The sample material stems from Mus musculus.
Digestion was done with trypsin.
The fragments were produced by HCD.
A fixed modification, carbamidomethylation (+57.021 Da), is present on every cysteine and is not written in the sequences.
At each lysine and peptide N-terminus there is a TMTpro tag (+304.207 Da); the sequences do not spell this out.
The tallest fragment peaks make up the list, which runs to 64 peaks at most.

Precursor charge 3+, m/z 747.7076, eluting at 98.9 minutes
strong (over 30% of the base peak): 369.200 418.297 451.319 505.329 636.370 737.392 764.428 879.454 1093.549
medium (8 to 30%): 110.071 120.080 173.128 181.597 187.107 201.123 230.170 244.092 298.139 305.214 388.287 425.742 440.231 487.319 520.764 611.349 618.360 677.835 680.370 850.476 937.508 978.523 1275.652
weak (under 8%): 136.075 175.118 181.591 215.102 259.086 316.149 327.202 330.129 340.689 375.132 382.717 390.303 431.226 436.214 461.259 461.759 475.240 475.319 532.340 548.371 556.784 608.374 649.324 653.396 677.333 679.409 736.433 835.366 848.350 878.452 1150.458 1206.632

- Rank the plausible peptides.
  1. ISMQDVDLSLGS[Phospho]CK | 0.99

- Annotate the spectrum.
  451.319: y1; 611.349: y2; 835.366: y4; 418.297: b1; 505.329: b2; 636.370: b3; 764.428: b4; 879.454: b5; 978.523: b6; 1093.549: b7; 1206.632: b8; 680.370: y3-H3PO4; 340.689: y3-H3PO4++; 737.392: y4-H3PO4; 369.200: y4-H3PO4++; 850.476: y5-H3PO4; 425.742: y5-H3PO4++; 937.508: y6-H3PO4; 487.319: b2-H2O; 618.360: b3-H2O; 1275.652: b9-H2O; 390.303: a1; 608.374: a3; 736.433: a4; 173.128: internal-LS-CO; 187.107: internal-DV-CO; 201.123: internal-LS; 215.102: internal-DV; 244.092: internal-QD; 298.139: internal-DLS-H2O; 316.149: internal-DLS; 330.129: internal-DVD; 375.132: internal-MQD; 305.214: cleaved tag

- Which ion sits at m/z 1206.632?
  Peak at m/z 1206.632, assigned b8: the first 8 residues (ISMQDVDL), charge 1+.

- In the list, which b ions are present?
  b1, b2, b3, b4, b5, b6, b7 and b8.